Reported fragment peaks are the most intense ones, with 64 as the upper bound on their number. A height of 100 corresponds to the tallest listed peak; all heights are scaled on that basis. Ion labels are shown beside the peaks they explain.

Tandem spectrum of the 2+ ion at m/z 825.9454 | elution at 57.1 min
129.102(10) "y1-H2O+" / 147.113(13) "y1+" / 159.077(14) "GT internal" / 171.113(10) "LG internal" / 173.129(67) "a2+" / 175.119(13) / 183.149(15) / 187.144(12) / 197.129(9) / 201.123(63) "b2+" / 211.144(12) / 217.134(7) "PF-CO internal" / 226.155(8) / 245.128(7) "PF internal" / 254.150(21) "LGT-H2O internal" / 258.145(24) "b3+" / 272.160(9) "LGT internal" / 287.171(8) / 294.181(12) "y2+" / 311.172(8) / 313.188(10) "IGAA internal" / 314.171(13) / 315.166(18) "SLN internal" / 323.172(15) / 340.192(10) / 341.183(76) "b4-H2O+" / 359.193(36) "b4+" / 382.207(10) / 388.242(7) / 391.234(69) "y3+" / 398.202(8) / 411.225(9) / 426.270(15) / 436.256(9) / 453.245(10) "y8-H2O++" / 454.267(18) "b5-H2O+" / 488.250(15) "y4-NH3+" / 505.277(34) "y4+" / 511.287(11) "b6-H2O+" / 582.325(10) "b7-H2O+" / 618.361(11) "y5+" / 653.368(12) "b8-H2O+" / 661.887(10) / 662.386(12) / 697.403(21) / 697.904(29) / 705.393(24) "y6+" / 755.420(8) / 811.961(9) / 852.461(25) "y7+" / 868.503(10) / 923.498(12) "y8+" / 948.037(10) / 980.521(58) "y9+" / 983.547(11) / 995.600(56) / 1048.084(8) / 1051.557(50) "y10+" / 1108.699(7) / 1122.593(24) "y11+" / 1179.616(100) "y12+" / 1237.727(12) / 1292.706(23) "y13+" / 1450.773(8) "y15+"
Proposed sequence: SLGTIGAAGAFSLNPFK
Estimated probability: 99%
Other possibilities: none
Modifications: none
Formula: C76H119N19O22
Monoisotopic mass: 1649.8777 Da
Intensity explained: 70%
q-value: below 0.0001
Precursor neutral mass: 1649.876 Da

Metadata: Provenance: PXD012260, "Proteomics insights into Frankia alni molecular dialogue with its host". Species of origin: Frankia alni ACN14a. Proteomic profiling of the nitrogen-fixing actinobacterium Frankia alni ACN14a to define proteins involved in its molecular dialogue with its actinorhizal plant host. Recorded for this sample: strain: ACN14a. The digestion used trypsin. Data were collected on Q Exactive.